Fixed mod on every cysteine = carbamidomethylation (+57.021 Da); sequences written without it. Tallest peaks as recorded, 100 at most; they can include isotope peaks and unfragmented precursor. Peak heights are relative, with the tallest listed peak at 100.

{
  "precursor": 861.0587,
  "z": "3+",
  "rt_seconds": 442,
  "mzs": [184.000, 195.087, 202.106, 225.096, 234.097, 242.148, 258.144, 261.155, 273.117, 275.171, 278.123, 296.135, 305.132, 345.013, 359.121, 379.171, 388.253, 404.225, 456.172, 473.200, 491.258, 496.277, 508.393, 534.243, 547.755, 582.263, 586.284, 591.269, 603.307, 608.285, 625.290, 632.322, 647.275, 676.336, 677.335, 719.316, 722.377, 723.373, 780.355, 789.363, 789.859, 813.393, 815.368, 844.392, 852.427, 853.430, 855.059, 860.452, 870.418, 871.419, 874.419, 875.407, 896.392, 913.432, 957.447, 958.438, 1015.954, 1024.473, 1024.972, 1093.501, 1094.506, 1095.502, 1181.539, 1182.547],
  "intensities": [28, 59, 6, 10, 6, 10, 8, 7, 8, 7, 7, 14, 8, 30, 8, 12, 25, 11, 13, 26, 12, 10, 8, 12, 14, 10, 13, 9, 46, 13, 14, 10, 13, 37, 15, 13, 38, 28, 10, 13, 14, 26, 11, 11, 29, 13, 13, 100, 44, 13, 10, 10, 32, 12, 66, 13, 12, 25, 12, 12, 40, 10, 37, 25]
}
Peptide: HGTTHGQIGDTTGHSHSGHGQSTQR [confident]
Bonds covered: 14 of 24 | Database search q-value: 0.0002 | Protein match: Filaggrin-2 (FLG2, Q5D862) | Protein positions: 1617-1641 | Observed mass: 2580.154 Da
Peak assignments:
* 957.45 = y9
* 195.09 = b2
* 870.42 = y8
* 1094.51 = y10
* 1181.54 = y11
* 676.34 = y6
* 813.39 = y7
* 1182.55 = y11 isotope
* 1024.47 = y20^2+
* 677.34 = y6 isotope
* 789.86 = y15^2+ isotope
* 296.14 = b3
* 547.76 = y10^2+
* 789.36 = y15^2+
* 855.06 = precursor-H2O^3+
* 719.32 = b7
* 871.42 = y8 isotope
* 534.24 = b5
* 1024.97 = y20^2+ isotope
* 379.17 = b4-H2O
* 1015.95 = y20-NH3^2+
* 491.26 = y4
* 815.37 = b8-NH3
* 404.23 = y3
* 780.36 = y15-H2O^2+
* 582.26 = y11-H2O^2+
* 242.15 = internal-QI
* 1095.50 = y10 isotope
* 225.10 = internal-HS
* 591.27 = b6
* 273.12 = internal-GQS
* 278.12 = b3-H2O

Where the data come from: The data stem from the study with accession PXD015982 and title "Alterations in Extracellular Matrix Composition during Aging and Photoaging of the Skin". The sample originates from Homo sapiens. Sample conditions: material: skin, forearm (sun-exposed). Digestion protease: trypsin. Source instrument: LTQ Orbitrap Velos.